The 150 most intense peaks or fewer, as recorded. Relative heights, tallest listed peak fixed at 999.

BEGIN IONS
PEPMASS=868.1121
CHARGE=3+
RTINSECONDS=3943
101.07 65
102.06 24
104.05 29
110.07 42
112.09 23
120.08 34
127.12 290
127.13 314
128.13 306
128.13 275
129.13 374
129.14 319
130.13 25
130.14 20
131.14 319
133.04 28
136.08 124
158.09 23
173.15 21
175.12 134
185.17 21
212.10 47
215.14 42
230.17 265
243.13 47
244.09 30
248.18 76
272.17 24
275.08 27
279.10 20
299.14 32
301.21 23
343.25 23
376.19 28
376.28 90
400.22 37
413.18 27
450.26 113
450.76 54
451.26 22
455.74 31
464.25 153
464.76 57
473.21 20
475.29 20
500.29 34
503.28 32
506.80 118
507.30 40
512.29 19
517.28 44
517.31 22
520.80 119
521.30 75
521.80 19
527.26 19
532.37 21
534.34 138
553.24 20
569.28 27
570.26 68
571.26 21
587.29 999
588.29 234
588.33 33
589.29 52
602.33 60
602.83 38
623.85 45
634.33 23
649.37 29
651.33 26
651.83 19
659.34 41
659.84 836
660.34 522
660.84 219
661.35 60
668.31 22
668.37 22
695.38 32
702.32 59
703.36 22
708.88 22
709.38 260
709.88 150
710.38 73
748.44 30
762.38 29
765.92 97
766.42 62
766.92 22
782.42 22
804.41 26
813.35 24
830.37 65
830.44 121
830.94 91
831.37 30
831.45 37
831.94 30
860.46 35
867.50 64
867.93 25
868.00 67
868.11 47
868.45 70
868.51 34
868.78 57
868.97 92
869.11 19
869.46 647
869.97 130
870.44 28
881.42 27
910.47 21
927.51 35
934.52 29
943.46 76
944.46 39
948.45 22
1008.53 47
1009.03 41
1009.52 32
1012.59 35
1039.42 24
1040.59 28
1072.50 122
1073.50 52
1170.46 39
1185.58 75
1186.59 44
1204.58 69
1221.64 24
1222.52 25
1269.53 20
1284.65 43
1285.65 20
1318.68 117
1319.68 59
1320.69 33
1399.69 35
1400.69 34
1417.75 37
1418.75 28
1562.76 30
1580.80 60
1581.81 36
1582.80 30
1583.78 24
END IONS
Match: (+229.16)-MRPANQLYDVIELQDPNSNR
Posterior probability: 99%
Also possible: none close
Modifications: a TMT 6/10/11-plex tag on the N-terminus | Calculated monoisotopic mass: 2601.3172 Da | Bonds covered: 14 of 19 | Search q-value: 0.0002 | Residues the ladder does not order: M1-R2, P3-N5, P16-N17, S18-N19
Fragment annotation: 587.29 is y5, 659.84 is b9^2, 660.34 is b9^2 M+1, 129.13 is reporter ion, 129.14 is reporter ion, 131.14 is reporter ion, 127.13 is reporter ion, 128.13 is reporter ion, 127.12 is reporter ion, 128.13 is reporter ion, 230.17 is cleaved tag, 709.38 is b10^2, 588.29 is y5 M+1, 660.84 is b9^2 M+2, 464.25 is b6^2, 709.88 is b10^2 M+1, 175.12 is y1, 136.08 is imm(Y), 1072.50 is y9, 830.44 is b12^2, 520.80 is b7^2, 1318.68 is b9, 765.92 is b11^2, 830.94 is b12^2 M+1, 943.46 is y8, 521.30 is b7^2 M+1, 1185.58 is y10, 710.38 is b10^2 M+2, 868.45 is prec^3 M+1, 570.26 is y5-NH3, 830.37 is y7, 101.07 is imm(Q), 766.42 is b11^2 M+1, 602.33 is b8^2, 661.35 is b9^2 M+3, 702.32 is y6, 1319.68 is b9 M+1, 464.76 is b6^2 M+1, 868.78 is prec^3 M+2, 589.29 is y5 M+2, 1073.50 is y9 M+1, 243.13 is internal-IE, 1008.53 is b15^2, 868.11 is prec^3, 212.10 is internal-PN, 1186.59 is y10 M+1, 1284.65 is y11, 215.14 is internal-IE-CO, 1009.03 is b15^2 M+1, 944.46 is y8 M+1, 602.83 is b8^2 M+1, 1417.75 is b10, 831.45 is b12^2 M+2, 400.22 is b5^2, 927.51 is b6, 1012.59 is a7, 1399.69 is y12, 1400.69 is y12 M+1, 500.29 is b2-NH3, 1320.69 is b9 M+2, 299.14 is internal-PNS, 1009.52 is b15^2 M+2, 455.74 is b6-NH3^2, 831.94 is b12^2 M+3, 831.37 is y7 M+1, 1562.76 is y13, 244.09 is internal-QD, 104.05 is imm(M), 1418.75 is b10 M+1, 376.19 is y3, 1040.59 is b7, 569.28 is y5-H2O, 413.18 is internal-PNSN, 651.33 is b9-NH3^2, 130.13 is reporter ion, 813.35 is y7-NH3, 102.06 is imm(E), 112.09 is imm(R-NH3), 158.09 is y1-NH3, 517.31 is b2, 782.42 is b5-NH3, 668.37 is b4-NH3, 766.92 is b11^2 M+2, 571.26 is y5-NH3 M+1, 910.47 is b6-NH3, 279.10 is internal-YD, 130.14 is reporter ion, 473.21 is y4-NH3, 1285.65 is y11 M+1, 869.11 is prec^3 M+3, 512.29 is b7-NH3^2, 521.80 is b7^2 M+2, 651.83 is b9-NH3^2 M+1

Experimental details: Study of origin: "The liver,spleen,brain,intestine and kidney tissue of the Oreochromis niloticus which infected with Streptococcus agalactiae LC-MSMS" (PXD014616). Sample origin: Oreochromis niloticus niloticus. The sample: fraction: 10. Digestion protease: trypsin. Instrument used: Q Exactive. Fragmentation used: HCD.